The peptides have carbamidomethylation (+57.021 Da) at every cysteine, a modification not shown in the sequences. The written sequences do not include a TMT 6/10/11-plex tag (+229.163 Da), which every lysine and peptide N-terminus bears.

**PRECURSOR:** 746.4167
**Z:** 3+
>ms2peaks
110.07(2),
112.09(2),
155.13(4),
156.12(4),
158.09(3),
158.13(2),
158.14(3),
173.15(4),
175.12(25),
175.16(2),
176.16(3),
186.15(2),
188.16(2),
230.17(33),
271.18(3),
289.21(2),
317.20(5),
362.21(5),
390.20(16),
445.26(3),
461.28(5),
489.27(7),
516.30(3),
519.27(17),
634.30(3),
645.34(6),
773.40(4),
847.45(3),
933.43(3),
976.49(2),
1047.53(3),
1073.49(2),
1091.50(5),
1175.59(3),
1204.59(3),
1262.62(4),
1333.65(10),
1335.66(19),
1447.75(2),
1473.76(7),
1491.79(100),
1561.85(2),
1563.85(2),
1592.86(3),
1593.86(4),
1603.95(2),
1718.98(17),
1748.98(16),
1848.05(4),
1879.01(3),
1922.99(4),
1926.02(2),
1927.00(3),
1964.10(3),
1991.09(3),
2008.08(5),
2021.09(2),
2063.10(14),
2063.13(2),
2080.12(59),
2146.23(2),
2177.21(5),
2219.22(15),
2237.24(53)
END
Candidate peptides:
1. CVPSKSKEDCIAR: 0.99
Modified residues: only the fixed ones
Chemical formula: C86[13C]12H168N23[15N]3O28S2
Mass error: +0.3 ppm
Explained intensity: 38%
Backbone bonds with an ion: 6 of 12
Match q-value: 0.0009
Species: Homo sapiens
Observed mass: 2236.228 Da
Order not fixed by the main ion series: P3-E8, I11-A12
Matched peaks: y1 +R = 175.12, y4 +CIA = 519.27, y5 +D = 634.30, y11 = 1748.98, y12 +V = 1848.05, b1 +C = 390.20, b2 +V = 489.27, b8 = 1603.95, b9 +D = 1718.98, b10 +C = 1879.01, b12 +IA = 2063.13, y1-17 = 158.09, a1 = 362.21, a2 = 461.28, p = 2237.24, imm R-17 = 112.09, tag ion = 230.17

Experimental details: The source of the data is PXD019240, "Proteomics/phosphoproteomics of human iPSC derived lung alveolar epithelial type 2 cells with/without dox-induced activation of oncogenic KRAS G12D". Sampled organism(s): Homo sapiens. Sample conditions: strain: iPSC line with NKX2-1 GFP and SFTPC tdTomato reporters; material: iPSC-derived alveolar epithelial type 2 cells; genotype: doxycycline-inducible KRAS G12D in AAVS1; extract: whole proteome; tmt mix: doxycycline vs vehicle. The peptides result from digestion with trypsin. Instrument | Q Exactive HF-X. The software merged each recognised isotope cluster into one peak at charge 1.